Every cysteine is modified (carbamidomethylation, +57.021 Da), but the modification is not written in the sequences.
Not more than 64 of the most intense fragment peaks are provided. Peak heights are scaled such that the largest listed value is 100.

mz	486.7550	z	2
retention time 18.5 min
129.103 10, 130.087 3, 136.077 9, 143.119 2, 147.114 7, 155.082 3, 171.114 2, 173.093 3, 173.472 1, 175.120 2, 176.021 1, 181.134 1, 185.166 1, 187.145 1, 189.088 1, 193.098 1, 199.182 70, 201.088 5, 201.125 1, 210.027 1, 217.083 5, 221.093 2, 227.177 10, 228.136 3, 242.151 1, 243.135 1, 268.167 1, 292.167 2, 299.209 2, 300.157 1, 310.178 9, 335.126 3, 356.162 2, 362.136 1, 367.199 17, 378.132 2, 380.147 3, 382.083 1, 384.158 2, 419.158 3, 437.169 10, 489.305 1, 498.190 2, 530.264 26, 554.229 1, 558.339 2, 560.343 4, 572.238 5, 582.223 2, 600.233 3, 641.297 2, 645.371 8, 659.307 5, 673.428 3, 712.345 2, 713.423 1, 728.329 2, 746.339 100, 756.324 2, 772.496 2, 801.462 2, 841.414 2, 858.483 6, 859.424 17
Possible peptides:
1. LISEYGYK (99%)
PTMs: none
Elemental formula: C46H69N9O14
Theoretical neutral mass: 971.4964 Da
Mass error: -1.0 ppm
Cleavages seen: 7 of 7
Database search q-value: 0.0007
Neutral mass: 971.495 Da
Marked peaks:
129.103,y_1-18
130.087,y_1-17
136.077,immonium Y
147.114,y_1
189.088,SE-28 internal
193.098,YG-28 internal
199.182,a_2
201.125,IS internal
217.083,SE internal
221.093,YG internal
227.177,b_2
292.167,y_2-18
310.178,y_2
362.136,SEY-18 internal
367.199,y_3
380.147,SEY internal
384.158,YGY internal
437.169,SEYG internal
530.264,y_4
641.297,y_5-18
659.307,y_5
728.329,y_6-18
746.339,y_6
841.414,y_7-18
859.424,y_7

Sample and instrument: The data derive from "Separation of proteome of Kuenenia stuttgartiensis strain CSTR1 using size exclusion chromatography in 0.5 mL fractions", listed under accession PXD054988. Biological source: Candidatus Kuenenia stuttgartensis. The protease here was trypsin. Data were collected with HCD fragmentation on Orbitrap Fusion.